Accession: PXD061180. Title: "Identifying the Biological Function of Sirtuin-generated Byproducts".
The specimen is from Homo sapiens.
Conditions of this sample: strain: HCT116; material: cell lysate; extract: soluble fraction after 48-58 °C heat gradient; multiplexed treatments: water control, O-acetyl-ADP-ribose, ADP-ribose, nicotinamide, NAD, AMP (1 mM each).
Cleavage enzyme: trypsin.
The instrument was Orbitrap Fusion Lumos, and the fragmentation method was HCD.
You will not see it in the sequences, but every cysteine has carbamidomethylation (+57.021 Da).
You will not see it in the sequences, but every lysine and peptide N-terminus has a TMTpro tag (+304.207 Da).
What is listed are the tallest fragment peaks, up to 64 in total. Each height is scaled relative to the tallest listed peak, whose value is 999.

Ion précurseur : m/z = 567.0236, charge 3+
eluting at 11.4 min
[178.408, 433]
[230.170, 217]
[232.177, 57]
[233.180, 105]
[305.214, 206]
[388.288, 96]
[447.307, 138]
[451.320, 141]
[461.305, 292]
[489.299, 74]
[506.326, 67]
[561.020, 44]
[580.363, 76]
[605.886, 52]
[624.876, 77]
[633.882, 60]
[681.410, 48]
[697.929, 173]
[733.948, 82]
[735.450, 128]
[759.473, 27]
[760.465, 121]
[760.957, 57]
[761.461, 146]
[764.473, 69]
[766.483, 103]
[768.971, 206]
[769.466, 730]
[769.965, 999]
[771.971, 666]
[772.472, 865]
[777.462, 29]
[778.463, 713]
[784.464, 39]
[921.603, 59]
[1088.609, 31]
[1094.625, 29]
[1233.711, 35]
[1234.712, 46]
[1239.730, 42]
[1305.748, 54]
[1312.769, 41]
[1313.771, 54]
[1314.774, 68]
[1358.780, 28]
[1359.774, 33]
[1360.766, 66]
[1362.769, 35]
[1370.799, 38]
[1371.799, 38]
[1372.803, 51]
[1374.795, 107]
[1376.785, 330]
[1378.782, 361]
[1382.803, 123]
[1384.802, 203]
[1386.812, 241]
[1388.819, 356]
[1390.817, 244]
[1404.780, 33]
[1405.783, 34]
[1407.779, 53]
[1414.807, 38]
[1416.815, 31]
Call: PSKPTEK (0.98)
Elemental formula: C58[13C]21H134N12[15N]6O21
Mass error: -0.5 ppm
Intensity explained: 17%
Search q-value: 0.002
Source protein: Calpastatin (CAST, P20810)
Residues: 385-391
Species: Homo sapiens
Neutral mass: 1698.049 Da
Order not shown by the fragments: P1-S2
Peak identities: y4 at 778.463; b3(2+) at 461.305; tag ion at 305.214; y1 at 451.320; b6(2+) at 624.876; y2 at 580.363; b2 at 489.299; b3 at 921.603; y5(2+) at 605.886; y3 at 681.410; prec-18(3+) at 561.020